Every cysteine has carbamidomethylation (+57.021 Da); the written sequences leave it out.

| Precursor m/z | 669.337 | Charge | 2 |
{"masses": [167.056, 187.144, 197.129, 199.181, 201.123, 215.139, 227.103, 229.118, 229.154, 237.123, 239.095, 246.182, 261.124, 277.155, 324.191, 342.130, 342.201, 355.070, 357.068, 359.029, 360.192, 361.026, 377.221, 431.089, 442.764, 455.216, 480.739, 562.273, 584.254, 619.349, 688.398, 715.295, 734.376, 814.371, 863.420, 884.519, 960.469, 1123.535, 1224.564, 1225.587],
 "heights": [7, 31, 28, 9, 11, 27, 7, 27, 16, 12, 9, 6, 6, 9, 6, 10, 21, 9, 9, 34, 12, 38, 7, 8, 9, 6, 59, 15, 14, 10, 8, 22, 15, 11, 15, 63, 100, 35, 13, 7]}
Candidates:
1) ITYPEDLEMVK (99%)
PTMs: none | Share of listed intensity explained: 63% | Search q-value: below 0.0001 | Observed mass: 1336.659 Da | Order not fixed by the main ion series: I1-T2, L7-E8, V10-K11
Peak assignments: 960.47 is y8, 480.74 is y8(2+), 1123.54 is y9, 187.14 is a2, 197.13 is b2-H2O, 229.12 is int. DL, 215.14 is b2, 715.30 is int. PEDLEM, 229.15 is y2-NH3, 734.38 is y6, 562.27 is y9(2+), 863.42 is y7, 584.25 is int. PEDLE, 360.19 is b3-H2O, 201.12 is int. DL-CO, 619.35 is y5, 342.13 is int. PED, 377.22 is y3, 227.10 is int. PE, 261.12 is int. YP, 455.22 is int. PEDL, 246.18 is y2

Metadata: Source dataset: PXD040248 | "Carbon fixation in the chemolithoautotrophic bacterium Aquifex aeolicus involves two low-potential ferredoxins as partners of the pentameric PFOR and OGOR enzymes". organism=Aquifex aeolicus. Conditions of this sample: strain: VF5; material: cells; medium: SME mineral medium with thiosulfate under H2/CO2; time: late exponential phase; extract: total protein extract (5% SDS), S-Trap digestion. Proteolytic enzyme: trypsin. MS/MS on Q Exactive, fragmentation by HCD.